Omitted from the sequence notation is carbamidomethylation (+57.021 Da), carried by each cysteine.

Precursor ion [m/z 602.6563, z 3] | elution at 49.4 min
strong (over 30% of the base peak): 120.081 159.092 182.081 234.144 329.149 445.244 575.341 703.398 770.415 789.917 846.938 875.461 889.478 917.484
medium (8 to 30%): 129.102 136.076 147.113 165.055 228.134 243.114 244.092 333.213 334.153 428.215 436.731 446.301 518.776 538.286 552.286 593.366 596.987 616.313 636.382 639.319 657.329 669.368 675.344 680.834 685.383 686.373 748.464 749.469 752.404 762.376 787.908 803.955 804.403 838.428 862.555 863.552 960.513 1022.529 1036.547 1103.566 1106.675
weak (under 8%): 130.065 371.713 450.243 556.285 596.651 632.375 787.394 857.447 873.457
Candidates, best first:
- INGRDLTFWQELVSK 99%
Precursor error: -0.1 ppm
Intensity explained: 70%
Precursor neutral mass: 1804.947 Da
Stretches of unproven order: G3-D5
Peaks accounted for:
* 120.081 = F immonium
* 129.102 = y1-H2O
* 147.113 = y1
* 159.092 = W immonium
* 228.134 = b2
* 234.144 = y2
* 333.213 = y3
* 334.153 = FW internal
* 436.731 = y7-NH3++
* 445.244 = y7++
* 446.301 = y4
* 450.243 = b8-H2O++
* 518.776 = y8++
* 552.286 = b9++
* 556.285 = b5
* 575.341 = y5
* 596.651 = p-H2O+++
* 596.987 = p-H2O+++ isotope
* 616.313 = b10++
* 669.368 = b6
* 680.834 = b11++
* 685.383 = y6-H2O
* 686.373 = y6-NH3
* 703.398 = y6
* 752.404 = b7-H2O
* 770.415 = b7
* 789.917 = y13++
* 838.428 = y14-NH3++
* 846.938 = y14++
* 889.478 = y7
* 917.484 = b8
* 1036.547 = y8
* 1103.566 = b9

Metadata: Conditions of this sample: run type: standard. How were the ions fragmented? By HCD. No biological sample was used; the peptides were synthesised.